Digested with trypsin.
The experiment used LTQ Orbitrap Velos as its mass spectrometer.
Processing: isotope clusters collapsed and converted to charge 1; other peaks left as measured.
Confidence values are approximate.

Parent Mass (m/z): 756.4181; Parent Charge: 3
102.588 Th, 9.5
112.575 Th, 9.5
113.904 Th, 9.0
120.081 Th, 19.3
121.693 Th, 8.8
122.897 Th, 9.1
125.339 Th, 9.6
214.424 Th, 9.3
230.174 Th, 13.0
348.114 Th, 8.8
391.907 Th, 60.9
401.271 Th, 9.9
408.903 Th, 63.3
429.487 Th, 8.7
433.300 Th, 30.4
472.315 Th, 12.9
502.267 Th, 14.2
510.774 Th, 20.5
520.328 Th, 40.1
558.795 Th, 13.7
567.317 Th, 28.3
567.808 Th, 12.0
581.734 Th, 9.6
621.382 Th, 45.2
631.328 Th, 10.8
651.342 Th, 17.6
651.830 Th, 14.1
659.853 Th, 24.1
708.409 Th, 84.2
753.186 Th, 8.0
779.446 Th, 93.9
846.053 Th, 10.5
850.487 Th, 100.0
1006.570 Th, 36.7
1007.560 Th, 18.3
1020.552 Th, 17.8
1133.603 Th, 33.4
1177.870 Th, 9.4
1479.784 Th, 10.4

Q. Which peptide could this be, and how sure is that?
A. NK(tmt)GEFTNLQGVAASTSGK(tmt)
Assignment confidence: very high, 99%
Other possibilities: none

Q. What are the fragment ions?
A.
433.300,y2
520.328,y3
621.382,y4
708.409,y5
779.446,y6
850.487,y7
1006.570,y9
567.808,y10 2+
472.315,b2
1020.552,b7
510.774,b7 2+
1133.603,b8
567.317,b8 2+
659.853,b10 2+
558.795,b8-NH3 2+
651.342,b10-NH3 2+
120.081,immonium F

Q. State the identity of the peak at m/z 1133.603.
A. m/z: 1133.603 | Ion: b8 | Description: the first 8 residues (NKGEFTNL), charge 1+